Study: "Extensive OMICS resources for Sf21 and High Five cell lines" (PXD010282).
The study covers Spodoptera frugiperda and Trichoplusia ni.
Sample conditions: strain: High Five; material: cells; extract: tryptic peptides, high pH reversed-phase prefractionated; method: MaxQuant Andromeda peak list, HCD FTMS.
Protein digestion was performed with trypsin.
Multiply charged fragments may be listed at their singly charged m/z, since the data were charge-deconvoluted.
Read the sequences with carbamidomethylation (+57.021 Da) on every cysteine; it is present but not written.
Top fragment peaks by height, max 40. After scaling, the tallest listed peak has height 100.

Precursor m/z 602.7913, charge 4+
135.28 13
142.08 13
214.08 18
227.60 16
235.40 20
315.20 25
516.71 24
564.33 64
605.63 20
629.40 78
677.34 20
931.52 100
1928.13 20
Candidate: GSSPGGQHNEGDGTPVSGSAPLGSKK
Probability correct: 60%
Precursor neutral mass: 2407.136 Da
Peak assignments: 629.40 y6 | 315.20 y6^2 | 931.52 y10 | 564.33 y12^2 | 214.08 b3-H2O